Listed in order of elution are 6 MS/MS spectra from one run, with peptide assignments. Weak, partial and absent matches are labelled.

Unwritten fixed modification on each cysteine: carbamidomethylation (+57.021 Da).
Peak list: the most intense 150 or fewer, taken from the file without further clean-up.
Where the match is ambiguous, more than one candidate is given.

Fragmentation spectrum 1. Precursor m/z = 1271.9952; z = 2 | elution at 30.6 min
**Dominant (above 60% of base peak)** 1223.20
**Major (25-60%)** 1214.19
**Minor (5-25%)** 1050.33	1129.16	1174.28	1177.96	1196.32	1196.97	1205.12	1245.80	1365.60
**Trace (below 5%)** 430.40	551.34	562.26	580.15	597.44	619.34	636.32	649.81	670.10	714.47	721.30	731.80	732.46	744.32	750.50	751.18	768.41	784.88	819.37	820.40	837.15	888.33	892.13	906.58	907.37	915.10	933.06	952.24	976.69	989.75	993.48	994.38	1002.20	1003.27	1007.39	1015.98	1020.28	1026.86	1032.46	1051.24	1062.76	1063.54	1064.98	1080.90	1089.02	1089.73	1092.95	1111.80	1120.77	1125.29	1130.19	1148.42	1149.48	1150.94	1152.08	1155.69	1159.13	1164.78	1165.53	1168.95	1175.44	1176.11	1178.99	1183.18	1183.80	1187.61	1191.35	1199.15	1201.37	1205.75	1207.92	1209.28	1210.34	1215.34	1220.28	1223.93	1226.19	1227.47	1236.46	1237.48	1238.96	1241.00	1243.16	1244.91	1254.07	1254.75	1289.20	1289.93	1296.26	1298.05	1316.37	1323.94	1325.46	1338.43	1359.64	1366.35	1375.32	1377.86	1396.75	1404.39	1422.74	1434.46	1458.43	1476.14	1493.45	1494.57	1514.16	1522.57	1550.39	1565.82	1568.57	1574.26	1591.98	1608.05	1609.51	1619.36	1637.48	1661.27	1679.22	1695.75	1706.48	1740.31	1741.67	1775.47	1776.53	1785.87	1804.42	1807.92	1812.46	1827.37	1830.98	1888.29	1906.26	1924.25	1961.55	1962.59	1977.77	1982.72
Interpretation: STPES(ph)GESDKES(ph)VGSSSLGNEGSR
Confidence in the match: doubtful
Other contenders: STPESGES(ph)DKES(ph)VGSSSLGNEGSR (doubtful); S(ph)T(ph)PESGESDKESVGSSSLGNEGSR (doubtful); ST(ph)PES(ph)GESDKESVGSSSLGNEGSR (doubtful)
Same sequence; the site is what is uncertain.
Peak labels (first sequence):
* 819.37 = y8
* 820.40 = y8 13C
* 1050.33 = y11
* 1051.24 = y11 13C
* 1177.96 = y22 2+
* 1223.20 = precursor-H3PO4 2+
* 1493.45 = b13
* 1494.57 = b13 13C

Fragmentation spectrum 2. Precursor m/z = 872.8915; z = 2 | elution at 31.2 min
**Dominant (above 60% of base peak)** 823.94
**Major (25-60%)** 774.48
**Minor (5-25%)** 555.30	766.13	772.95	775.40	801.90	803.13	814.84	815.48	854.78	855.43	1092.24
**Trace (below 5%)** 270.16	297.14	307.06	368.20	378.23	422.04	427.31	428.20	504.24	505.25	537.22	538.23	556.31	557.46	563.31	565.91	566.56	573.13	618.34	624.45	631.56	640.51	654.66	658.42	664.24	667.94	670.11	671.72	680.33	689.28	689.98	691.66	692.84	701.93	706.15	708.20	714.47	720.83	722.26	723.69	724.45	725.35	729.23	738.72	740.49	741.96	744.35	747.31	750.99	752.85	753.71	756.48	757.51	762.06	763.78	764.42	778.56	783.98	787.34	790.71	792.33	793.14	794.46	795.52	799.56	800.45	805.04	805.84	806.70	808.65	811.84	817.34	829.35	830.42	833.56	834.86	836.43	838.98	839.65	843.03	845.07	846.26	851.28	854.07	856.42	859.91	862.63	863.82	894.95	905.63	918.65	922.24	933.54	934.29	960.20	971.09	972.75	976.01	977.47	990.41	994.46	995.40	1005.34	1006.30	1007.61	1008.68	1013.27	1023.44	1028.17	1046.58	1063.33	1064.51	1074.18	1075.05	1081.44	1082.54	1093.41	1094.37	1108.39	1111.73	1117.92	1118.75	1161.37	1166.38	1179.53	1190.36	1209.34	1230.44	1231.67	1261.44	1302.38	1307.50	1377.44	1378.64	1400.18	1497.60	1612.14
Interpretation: TVS(ph)PAKEETS(ph)PPLTK
Confidence in the match: fairly confident
Theoretical neutral mass: 1743.7733 Da | Mass error: -2.8 ppm
Peak labels:
* 537.22 = y5-H2O
* 538.23 = y5-H2O 13C
* 555.30 = y5
* 664.24 = b6
* 680.33 = y12-H2O 2+
* 689.28 = y12 2+
* 722.26 = y6
* 772.95 = y13 2+
* 793.14 = b7
* 823.94 = precursor-H3PO4 2+
* 922.24 = b8
* 1063.33 = y9-H2O
* 1064.51 = y9-H2O 13C
* 1081.44 = y9
* 1082.54 = y9 13C
* 1092.24 = b10-H3PO4
* 1093.41 = b10-H3PO4 13C
* 1377.44 = y12
* 1378.64 = y12 13C

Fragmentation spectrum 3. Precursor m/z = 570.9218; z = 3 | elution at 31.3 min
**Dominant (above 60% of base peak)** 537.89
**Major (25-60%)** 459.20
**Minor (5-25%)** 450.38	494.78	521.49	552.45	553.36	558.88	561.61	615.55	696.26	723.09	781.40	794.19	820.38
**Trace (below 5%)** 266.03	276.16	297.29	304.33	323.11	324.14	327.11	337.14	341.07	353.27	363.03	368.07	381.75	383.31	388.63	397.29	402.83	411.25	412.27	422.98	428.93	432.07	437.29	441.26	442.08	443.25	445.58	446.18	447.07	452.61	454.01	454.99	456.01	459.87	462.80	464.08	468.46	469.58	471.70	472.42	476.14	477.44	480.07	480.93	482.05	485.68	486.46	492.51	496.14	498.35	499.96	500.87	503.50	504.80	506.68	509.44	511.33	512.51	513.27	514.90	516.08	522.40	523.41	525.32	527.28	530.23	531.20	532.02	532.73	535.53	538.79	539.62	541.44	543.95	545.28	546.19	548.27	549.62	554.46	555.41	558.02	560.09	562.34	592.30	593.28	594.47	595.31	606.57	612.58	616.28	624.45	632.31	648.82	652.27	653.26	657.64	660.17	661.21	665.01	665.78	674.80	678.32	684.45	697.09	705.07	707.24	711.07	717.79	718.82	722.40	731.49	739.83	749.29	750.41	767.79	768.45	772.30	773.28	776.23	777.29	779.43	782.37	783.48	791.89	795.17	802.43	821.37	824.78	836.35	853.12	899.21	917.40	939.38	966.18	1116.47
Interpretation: NTT(ph)PTGAAPPAGMTSTR
Confidence in the match: leaning
Other contenders: NT(ph)TPTGAAPPAGMTSTR (doubtful); NTTPT(ph)GAAPPAGMTSTR (doubtful)
Same sequence; the site is what is uncertain.
Peak labels (first sequence):
* 437.29 = b9-H2O 2+
* 459.20 = y9 2+
* 464.08 = y4
* 494.78 = y10 2+ or b10 2+
* 521.49 = b11-H2O 2+ or y11-H2O 2+
* 537.89 = precursor-H3PO4 3+
* 558.88 = y12 2+ or b12 2+
* 674.80 = b14 2+
* 696.26 = b8-H3PO4
* 697.09 = b8-H3PO4 13C
* 776.23 = b8-H2O
* 777.29 = b8-H2O 13C
* 794.19 = b8
* 795.17 = b8 13C
* 820.38 = y8
* 821.37 = y8 13C
* 917.40 = y9

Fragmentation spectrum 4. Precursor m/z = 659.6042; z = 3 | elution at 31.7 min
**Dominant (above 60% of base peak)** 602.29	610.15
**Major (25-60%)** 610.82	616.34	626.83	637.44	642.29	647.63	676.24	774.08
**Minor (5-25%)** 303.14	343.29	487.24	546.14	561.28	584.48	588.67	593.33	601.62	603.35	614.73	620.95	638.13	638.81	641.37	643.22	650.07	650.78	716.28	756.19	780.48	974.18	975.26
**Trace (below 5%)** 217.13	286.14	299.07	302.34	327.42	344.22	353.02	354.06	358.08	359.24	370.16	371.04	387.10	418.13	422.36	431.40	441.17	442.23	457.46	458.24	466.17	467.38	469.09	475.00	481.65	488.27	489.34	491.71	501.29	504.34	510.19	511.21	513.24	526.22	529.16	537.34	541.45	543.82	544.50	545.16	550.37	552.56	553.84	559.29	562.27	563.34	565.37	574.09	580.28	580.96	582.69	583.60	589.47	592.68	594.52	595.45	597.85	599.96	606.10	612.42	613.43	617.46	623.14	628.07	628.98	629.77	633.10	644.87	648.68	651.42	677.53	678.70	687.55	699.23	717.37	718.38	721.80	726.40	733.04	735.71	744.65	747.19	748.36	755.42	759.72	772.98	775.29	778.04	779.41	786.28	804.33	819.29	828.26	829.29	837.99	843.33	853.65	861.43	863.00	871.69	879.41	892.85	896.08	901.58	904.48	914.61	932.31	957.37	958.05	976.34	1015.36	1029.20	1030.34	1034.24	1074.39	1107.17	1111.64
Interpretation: AYS(ph)GSDLPSGTGSGGGGADGAR
Confidence in the match: tentative
Other contenders: AYSGS(ph)DLPSGTGSGGGGADGAR (tentative); AYSGSDLPS(ph)GTGSGGGGADGAR (doubtful)
Same sequence; the site is what is uncertain.
Peak labels (first sequence):
* 303.14 = y3
* 418.13 = y4
* 546.14 = y6 or b5
* 593.33 = y15-H2O 2+
* 602.29 = y15 2+
* 610.15 = b14-H3PO4 2+
* 626.83 = precursor-H3PO4 3+
* 638.81 = b15-H3PO4 2+
* 642.29 = y8-H2O
* 643.22 = y8-H2O 13C
* 676.24 = b7-H3PO4
* 716.28 = y17 2+ or b16 2+
* 774.08 = b7
* 804.33 = y10

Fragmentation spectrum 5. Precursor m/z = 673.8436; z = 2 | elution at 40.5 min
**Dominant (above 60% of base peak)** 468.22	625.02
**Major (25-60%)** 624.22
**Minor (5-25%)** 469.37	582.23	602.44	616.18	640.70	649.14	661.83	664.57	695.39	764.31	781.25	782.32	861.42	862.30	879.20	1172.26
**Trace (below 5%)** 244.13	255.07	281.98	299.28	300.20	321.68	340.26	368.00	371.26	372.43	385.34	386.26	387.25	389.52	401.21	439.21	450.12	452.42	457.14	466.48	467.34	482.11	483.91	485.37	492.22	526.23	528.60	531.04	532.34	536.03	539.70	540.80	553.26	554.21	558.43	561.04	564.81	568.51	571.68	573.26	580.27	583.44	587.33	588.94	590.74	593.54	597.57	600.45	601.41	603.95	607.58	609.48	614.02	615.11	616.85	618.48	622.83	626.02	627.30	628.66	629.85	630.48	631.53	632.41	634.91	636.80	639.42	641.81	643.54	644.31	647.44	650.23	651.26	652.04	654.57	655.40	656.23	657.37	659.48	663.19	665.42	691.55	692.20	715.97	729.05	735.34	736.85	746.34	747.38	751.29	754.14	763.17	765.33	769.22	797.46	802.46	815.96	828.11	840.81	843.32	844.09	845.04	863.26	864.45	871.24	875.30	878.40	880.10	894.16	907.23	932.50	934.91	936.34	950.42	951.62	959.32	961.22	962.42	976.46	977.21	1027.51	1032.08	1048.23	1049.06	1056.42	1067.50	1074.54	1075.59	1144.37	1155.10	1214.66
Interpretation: LGQSVS(ph)LNPPVR
Confidence in the match: fairly confident
Other contenders: LGQS(ph)VSLNPPVR (doubtful)
Same sequence; the site is what is uncertain.
Theoretical neutral mass: 1345.6755 Da | Mass error: -2.1 ppm
Peak labels (first sequence):
* 371.26 = y3
* 372.43 = y3 13C
* 450.12 = y4-H2O
* 467.34 = b5-H2O
* 468.22 = y4
* 469.37 = y4 13C
* 539.70 = y10-H3PO4 2+
* 582.23 = y5
* 624.22 = a6
* 625.02 = precursor-H3PO4 2+
* 664.57 = precursor-H2O 2+
* 695.39 = y6
* 747.38 = b7-H2O
* 764.31 = y7-H3PO4
* 781.25 = b8-H3PO4
* 782.32 = b8-H3PO4 13C
* 861.42 = b8-H2O
* 862.30 = y7
* 878.40 = b9-H3PO4
* 879.20 = b8
* 880.10 = b8 13C
* 950.42 = y9-H3PO4
* 951.62 = y9-H3PO4 13C

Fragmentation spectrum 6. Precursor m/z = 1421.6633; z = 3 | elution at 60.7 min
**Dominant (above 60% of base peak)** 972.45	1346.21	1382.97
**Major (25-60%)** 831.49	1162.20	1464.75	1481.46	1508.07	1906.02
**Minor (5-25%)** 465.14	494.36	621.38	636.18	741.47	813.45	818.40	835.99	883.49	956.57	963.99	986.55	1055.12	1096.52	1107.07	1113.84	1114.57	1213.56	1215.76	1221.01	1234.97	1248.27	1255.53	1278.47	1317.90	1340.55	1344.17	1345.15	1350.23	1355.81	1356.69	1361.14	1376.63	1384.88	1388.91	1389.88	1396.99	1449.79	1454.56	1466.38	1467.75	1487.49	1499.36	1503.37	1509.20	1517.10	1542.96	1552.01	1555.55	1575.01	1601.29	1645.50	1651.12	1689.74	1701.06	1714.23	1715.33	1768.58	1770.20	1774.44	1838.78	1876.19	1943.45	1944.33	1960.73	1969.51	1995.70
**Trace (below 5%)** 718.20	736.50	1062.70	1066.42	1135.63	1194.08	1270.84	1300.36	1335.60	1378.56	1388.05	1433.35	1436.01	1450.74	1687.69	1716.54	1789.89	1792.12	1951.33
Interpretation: LLPEPLQASLWSPSAVCGMTT(ph)PPTS(ph)PGNVPADLSHPYSK
Confidence in the match: doubtful
Other contenders: LLPEPLQASLWSPS(ph)AVCGMTTPPTS(ph)PGNVPADLSHPYSK (doubtful); LLPEPLQASLWSPSAVCGMT(ph)TPPTS(ph)PGNVPADLSHPYSK (doubtful)
Same sequence; the site is what is uncertain.
Peak labels (first sequence):
* 494.36 = y4
* 718.20 = y6
* 741.47 = y14 2+
* 831.49 = y7
* 972.45 = y18 2+
* 1096.52 = y10-H2O
* 1113.84 = y20 2+
* 1114.57 = y10
* 1213.56 = y11
* 1278.47 = y23-H2O 2+
* 1335.60 = b12
* 1346.21 = y37 3+
* 1382.97 = b25-H2O 2+
* 1388.91 = precursor-H3PO4 3+
* 1464.75 = y27 2+
* 1481.46 = y14
* 1508.07 = y28 2+
* 1552.01 = y29-H3PO4 2+
* 1575.01 = b29 2+ or b30-H3PO4 2+
* 1601.29 = y29 2+
* 1687.69 = y32-H3PO4 2+
* 1689.74 = b16
* 1701.06 = y31 2+
* 1906.02 = y35 2+

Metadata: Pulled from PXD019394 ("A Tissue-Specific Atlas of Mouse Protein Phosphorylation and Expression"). Sample organism: Mus musculus. Experimental condition: run type: fraction series; material: testis; extract: phosphopeptides, SCX-IMAC enrichment; fraction: 4. Enzymatic digestion was performed using trypsin. Data were collected with CID fragmentation on LTQ Orbitrap. Fragment masses are of low resolution, good to about 0.5 m/z.